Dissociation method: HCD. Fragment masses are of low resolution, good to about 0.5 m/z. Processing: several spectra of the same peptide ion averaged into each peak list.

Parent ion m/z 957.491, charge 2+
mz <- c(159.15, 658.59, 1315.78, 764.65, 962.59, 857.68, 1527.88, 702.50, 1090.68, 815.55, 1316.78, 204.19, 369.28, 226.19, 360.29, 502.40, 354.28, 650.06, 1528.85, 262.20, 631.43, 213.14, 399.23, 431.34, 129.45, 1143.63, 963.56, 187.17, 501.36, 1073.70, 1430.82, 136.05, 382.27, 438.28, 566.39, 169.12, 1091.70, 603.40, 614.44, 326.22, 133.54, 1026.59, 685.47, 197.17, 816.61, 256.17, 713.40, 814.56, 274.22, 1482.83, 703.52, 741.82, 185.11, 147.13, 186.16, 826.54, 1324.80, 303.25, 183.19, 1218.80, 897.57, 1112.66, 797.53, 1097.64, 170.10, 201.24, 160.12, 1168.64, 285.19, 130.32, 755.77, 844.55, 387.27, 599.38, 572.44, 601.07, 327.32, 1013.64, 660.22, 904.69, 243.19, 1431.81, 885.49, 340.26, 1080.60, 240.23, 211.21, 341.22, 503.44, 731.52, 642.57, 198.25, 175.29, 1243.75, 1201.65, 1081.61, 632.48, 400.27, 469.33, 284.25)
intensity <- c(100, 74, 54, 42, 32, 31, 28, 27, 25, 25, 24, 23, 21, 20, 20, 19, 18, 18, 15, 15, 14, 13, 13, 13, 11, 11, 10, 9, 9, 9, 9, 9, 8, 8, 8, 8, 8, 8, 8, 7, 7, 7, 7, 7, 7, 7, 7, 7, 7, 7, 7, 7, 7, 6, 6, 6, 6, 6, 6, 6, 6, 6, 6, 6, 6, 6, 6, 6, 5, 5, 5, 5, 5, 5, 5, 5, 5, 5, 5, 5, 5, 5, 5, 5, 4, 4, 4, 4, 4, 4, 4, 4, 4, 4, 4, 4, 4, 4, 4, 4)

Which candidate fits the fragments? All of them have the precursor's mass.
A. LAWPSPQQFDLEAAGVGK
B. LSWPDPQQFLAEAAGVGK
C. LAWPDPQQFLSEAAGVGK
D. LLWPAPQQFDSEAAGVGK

Option: B; peptide: LSWPDPQQFLAEAAGVGK. Count of matched b and y ions: 9 for A, 21 for B, 8 for C and 10 for D.

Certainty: very high
Peak assignments: y1 at 147.13, immonium W at 159.15, b2-H2O at 183.19, y2-NH3 at 187.17, b2 at 201.24, y2 at 204.19, y3-H2O at 285.19, y3 at 303.25, y4 at 360.29, b3-H2O at 369.28, b3 at 387.27, y5 at 431.34, y6 at 502.40, y6 isotope at 503.44, b5 at 599.38, y7-NH3 at 614.44, y7 at 631.43, y7 isotope at 632.48, y13²⁺ at 658.59, y8-NH3 at 685.47, y8 at 702.50, y8 isotope at 703.52, y15²⁺ at 764.65, y9-H2O at 797.53, y9 at 815.55, y9 isotope at 816.61, y16²⁺ at 857.68, y10 at 962.59, y10 isotope at 963.56, y11-NH3 at 1073.70, y11 at 1090.68, y11 isotope at 1091.70, y12-NH3 at 1201.65, y12 at 1218.80, y13 at 1315.78, y13 isotope at 1316.78, y14 at 1430.82, y14 isotope at 1431.81, y15 at 1527.88, y15 isotope at 1528.85